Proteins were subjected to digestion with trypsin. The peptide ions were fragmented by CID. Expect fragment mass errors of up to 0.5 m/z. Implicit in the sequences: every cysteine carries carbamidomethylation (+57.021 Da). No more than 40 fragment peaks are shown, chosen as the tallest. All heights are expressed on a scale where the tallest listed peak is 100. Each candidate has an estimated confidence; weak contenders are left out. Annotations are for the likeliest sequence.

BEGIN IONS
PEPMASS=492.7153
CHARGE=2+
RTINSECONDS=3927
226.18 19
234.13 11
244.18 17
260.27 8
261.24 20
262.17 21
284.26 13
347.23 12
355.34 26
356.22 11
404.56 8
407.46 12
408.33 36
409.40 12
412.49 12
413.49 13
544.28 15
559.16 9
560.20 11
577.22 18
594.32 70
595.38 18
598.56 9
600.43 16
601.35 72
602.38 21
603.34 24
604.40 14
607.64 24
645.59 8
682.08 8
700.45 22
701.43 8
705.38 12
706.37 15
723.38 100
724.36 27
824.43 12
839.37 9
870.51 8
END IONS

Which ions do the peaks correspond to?
261.24  y2 +NK
408.33  y3 +F
594.32  y4 +W
723.38  y5 +E
824.43  y6 +T
262.17  b2 +CT
577.22  b4 +EW
705.38  y5-H2O
559.16  b4-H2O
234.13  a2
244.18  y2-NH3 or b2-H2O
706.37  y5-NH3 or b5-H2O
409.40  y3 iso1
595.38  y4 iso1

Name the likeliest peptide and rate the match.
CTEWFNK
Est. probability: 99%

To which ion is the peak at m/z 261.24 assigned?
The peak at m/z 261.24 comes from y2, that is, the last 2 residues (NK), charge 1+.

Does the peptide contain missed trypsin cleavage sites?
Zero.